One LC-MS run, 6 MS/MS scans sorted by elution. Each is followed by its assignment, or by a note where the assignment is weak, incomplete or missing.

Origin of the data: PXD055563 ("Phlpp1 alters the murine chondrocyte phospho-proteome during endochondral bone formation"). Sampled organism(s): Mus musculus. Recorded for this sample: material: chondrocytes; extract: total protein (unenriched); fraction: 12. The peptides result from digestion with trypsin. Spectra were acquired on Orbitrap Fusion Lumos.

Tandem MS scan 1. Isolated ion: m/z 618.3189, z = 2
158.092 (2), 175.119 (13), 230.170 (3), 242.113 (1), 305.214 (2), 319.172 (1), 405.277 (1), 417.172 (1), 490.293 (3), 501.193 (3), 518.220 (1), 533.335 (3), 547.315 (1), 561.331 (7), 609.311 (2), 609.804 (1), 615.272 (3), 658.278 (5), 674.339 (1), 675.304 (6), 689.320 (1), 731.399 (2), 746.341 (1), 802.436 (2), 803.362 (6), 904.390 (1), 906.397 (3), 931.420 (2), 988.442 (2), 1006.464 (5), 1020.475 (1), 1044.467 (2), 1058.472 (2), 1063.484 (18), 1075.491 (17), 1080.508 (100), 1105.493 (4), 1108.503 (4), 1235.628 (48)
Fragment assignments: 1235.628 is parent, 175.119 is y1, 609.311 is parent-H2O++, 731.399 is b4, 158.092 is y1-NH3, 305.214 is tag ion, 547.315 is b2, 689.320 is y7, 319.172 is y3, 609.804 is parent-NH3++
Shortlist: {"[+304.2071]-NQPSGEGSR": "80%"}

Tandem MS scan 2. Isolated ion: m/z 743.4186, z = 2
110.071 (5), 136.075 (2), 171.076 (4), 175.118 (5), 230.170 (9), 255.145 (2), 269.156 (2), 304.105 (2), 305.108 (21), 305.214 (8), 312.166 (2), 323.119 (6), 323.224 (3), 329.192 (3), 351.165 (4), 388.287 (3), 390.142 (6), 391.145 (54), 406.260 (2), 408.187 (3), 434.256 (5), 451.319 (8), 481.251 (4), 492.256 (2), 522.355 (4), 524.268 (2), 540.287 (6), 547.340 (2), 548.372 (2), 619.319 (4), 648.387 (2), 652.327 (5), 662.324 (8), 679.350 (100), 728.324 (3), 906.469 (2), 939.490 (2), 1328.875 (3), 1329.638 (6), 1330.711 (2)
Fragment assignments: 305.214 is tag ion, 451.319 is y1, 434.256 is b1, 906.469 is b5, 547.340 is b2, 648.387 is b3, 939.490 is y5, 406.260 is a1
Shortlist: {"[+304.2071]-ELTEEEK[+304.2071]": "90%"}

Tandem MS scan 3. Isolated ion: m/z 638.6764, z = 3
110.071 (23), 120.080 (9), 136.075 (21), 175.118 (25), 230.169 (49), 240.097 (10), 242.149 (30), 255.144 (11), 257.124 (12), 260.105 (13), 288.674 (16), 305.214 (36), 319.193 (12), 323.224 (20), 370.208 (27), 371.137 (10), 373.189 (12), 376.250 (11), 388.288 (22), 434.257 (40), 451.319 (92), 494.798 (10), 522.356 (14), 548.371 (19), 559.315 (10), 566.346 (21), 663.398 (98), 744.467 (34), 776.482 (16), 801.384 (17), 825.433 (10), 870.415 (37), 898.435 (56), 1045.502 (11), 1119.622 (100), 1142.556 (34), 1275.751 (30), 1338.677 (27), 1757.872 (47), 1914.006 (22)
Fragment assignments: 898.435 is y10, 305.214 is tag ion, 1142.556 is y12, 1338.677 is y14, 175.118 is y1, 1914.006 is parent, 801.384 is y9, 288.674 is b2++, 1045.502 is y11, 255.144 is y2-NH3, 559.315 is b2-NH3, 120.080 is F immonium
Shortlist: {"[+304.2071]-RDPVPFPSGSSGPGPR": "90%"}

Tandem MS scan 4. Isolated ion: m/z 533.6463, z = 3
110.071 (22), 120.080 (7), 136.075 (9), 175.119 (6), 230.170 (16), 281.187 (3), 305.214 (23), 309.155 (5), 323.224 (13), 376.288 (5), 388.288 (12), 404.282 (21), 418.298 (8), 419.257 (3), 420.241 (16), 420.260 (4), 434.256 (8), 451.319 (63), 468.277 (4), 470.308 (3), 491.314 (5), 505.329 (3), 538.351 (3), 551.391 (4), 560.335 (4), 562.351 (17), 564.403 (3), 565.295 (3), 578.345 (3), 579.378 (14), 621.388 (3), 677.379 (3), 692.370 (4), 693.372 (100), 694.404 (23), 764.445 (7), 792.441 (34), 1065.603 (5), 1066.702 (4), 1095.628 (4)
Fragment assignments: 693.372 is b4, 451.319 is y1, 792.441 is b5, 305.214 is tag ion, 694.404 is y3, 404.282 is b1, 562.351 is y2-NH3, 579.378 is y2, 764.445 is a5, 491.314 is b2, 376.288 is a1, 560.335 is b3-H2O, 578.345 is b3, 677.379 is y3-NH3
Shortlist: {"[+304.2071]-VSSDVIDQK[+304.2071]": "99%"}

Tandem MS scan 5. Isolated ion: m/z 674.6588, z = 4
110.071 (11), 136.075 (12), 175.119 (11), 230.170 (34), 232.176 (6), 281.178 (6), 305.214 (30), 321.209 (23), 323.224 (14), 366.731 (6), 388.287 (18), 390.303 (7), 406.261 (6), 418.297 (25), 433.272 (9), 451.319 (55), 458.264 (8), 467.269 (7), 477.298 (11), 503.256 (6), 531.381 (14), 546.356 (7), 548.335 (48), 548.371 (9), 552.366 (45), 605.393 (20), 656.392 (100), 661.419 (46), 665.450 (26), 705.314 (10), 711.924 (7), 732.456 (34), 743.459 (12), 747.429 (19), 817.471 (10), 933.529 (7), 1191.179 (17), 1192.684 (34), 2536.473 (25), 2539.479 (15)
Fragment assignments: 451.319 is y1, 305.214 is tag ion, 711.924 is b7++
Shortlist: {"[+304.2071]-K[+304.2071]LNETLDENFK[+304.2071]K[+304.2071]": "60%"}

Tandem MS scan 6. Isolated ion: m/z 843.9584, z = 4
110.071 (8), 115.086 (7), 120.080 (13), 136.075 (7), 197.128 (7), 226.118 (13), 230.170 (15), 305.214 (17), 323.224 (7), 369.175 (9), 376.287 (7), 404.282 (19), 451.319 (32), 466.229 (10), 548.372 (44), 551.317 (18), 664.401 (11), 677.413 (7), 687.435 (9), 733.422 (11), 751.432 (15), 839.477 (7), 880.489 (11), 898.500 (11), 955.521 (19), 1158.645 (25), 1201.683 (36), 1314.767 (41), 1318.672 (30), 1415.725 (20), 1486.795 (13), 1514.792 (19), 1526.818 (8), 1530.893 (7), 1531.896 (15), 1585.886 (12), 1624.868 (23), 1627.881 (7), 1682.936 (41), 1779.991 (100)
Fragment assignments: 1779.991 is y14, 1314.767 is y9, 1682.936 is y13, 1201.683 is y8, 451.319 is y1, 404.282 is b1, 955.521 is b6, 551.317 is b2, 305.214 is tag ion, 751.432 is b4, 226.118 is internal PQ, 120.080 is F immonium, 1585.886 is y12, 733.422 is b4-H2O, 898.500 is b5, 664.401 is b3, 880.489 is b5-H2O, 466.229 is internal PPGVD, 687.435 is b4-CH4SO, 369.175 is internal PGVD, 376.287 is a1, 677.413 is y3
Shortlist: {"[+304.2071]-VM[+15.9949]LSFGPSGATPQPPGVDLPSPSRPEK[+304.2071]": "95%"}